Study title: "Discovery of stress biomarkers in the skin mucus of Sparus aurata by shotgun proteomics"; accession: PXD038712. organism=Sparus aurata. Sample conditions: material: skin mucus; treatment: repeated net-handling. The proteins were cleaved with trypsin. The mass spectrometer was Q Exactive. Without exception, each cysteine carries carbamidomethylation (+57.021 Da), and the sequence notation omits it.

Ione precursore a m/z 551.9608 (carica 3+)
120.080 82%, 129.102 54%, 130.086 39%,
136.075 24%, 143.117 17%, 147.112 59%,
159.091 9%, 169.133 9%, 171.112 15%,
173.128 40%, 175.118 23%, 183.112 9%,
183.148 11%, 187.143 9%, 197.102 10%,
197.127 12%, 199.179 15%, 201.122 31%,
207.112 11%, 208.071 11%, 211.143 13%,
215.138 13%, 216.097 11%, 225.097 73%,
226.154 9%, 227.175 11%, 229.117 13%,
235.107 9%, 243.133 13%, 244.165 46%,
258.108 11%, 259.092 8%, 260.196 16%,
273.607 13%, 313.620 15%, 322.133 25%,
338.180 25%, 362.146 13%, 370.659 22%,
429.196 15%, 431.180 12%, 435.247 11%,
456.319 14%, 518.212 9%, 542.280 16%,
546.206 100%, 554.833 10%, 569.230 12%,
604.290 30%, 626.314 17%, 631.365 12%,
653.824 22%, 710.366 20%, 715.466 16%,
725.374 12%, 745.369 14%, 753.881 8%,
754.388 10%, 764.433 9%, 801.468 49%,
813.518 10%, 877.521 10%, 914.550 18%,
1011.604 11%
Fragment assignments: 129.102: y1-H2O+; 130.086: y1-NH3+; 147.112: y1+; 187.143: y3++; 208.071: b3-NH3++; 260.196: y2+; 273.607: b4++; 313.620: b5-NH3++; 322.133: b5++; 362.146: b6-NH3++; 370.659: b6++; 429.196: int(GLEE); 431.180: int(CRN); 518.212: a4+; 546.206: b4+; 554.833: y10++; 631.365: y5+; 745.369: b13-H2O++; 801.468: y7+; 914.550: y8+; 1011.604: y9+
Leading candidate: DCRNPPLGLEEILK (99%)
Modifications: only the fixed ones
Bond coverage: 8 of 13
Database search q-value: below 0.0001
Protein's organism: Sparus aurata
Observed mass: 1652.861 Da